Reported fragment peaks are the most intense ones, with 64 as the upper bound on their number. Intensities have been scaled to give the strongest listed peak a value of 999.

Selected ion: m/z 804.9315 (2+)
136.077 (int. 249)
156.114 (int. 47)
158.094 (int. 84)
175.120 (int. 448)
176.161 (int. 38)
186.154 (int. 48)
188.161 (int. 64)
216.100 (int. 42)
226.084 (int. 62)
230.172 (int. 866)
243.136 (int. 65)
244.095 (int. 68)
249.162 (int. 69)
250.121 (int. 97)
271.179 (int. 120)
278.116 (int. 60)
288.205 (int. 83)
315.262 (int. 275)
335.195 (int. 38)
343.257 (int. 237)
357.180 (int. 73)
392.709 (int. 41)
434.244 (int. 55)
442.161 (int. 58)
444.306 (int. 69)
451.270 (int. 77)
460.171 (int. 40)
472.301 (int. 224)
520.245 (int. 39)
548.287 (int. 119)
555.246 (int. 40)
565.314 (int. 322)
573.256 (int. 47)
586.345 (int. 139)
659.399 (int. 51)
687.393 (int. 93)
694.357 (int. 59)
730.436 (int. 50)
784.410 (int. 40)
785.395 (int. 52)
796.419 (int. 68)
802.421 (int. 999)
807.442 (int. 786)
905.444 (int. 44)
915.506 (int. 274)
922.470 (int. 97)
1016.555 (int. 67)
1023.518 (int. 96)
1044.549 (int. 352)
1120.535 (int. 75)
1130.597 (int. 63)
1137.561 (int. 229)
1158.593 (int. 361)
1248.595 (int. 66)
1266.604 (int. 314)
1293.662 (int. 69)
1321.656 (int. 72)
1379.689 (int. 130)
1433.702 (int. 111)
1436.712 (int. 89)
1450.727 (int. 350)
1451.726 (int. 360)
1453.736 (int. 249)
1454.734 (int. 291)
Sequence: [TMT6plex]-IENTDLENYIR
Match probability: 0.99
Chemical formula: C67[13C]4H114N17[15N]O24; Calculated mass: 1607.8358 Da; Precursor mass error: +7.9 ppm; Matched intensity: 80%; Bonds covered: 10 of 10; Species: Desulfitobacterium hafniense; Neutral mass: 1607.848 Da; Residues the ladder does not order: none
Assigned peaks:
| m/z | ion |
|---|---|
| 175.120 | y1+ |
| 288.205 | y2+ |
| 451.270 | y3+ |
| 565.314 | y4+ |
| 694.357 | y5+ |
| 807.442 | y6+ |
| 922.470 | y7+ |
| 1023.518 | y8+ |
| 1137.561 | y9+ |
| 1266.604 | y10+ |
| 343.257 | b1+ |
| 472.301 | b2+ |
| 586.345 | b3+ |
| 687.393 | b4+ |
| 802.421 | b5+ |
| 915.506 | b6+ |
| 1044.549 | b7+ |
| 1158.593 | b8+ |
| 1321.656 | b9+ |
| 158.094 | y1-NH3+ |
| 271.179 | y2-NH3+ |
| 434.244 | y3-NH3+ |
| 548.287 | y4-NH3+ |
| 905.444 | y7-NH3+ |
| 1120.535 | y9-NH3+ |
| 1248.595 | y10-H2O+ |
| 784.410 | b5-H2O+ |
| 785.395 | b5-NH3+ |
| 315.262 | a1+ |
| 444.306 | a2+ |
| 659.399 | a4+ |
| 1016.555 | a7+ |
| 1130.597 | a8+ |
| 1293.662 | a9+ |
| 796.419 | parent-NH3++ |
| 216.100 | int. NT |
| 226.084 | int. EN-H2O |
| 243.136 | int. LE |
| 244.095 | int. EN |
| 250.121 | int. NY-CO |
| 278.116 | int. NY |
| 357.180 | int. LEN |
| 460.171 | int. ENTD |
| 520.245 | int. LENY |
| 136.077 | imm. Y |
| 230.172 | whole tag |

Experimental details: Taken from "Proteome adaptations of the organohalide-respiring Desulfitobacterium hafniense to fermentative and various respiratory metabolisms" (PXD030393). Sample source (organism): Desulfitobacterium hafniense DCB-2. enzyme=trypsin. Note that the data were acquired on Orbitrap Fusion Lumos with HCD fragmentation.